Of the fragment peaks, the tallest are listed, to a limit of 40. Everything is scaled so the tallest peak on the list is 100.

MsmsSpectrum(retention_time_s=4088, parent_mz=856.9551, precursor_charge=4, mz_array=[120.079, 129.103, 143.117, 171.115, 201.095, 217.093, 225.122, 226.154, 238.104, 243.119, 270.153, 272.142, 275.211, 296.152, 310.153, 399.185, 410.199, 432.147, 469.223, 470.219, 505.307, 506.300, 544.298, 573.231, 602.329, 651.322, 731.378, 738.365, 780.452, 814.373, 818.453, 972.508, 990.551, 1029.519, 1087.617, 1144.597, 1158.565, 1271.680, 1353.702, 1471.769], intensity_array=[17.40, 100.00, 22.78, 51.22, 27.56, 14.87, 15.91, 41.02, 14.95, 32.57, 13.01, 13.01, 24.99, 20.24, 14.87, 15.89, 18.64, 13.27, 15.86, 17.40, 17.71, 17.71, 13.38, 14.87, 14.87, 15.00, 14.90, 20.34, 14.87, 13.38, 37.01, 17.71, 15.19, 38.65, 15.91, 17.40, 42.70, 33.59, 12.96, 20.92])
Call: VAEPKPSKLELFNQALSEANNGPTAEAITEKK (0.60); else none of these (0.40)
Precursor neutral mass: 3423.791 Da
Fragment annotation:
120.079,imm(F)
129.103,y1-H2O
143.117,a2
171.115,b2
275.211,y2
505.307,y4
544.298,y10^2
818.453,y7
990.551,y9
1087.617,y10

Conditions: Taxonomy: Corynebacterium glutamicum ATCC 13032. The peptides result from digestion with trypsin. Mass spectrometer used: TripleTOF 6600.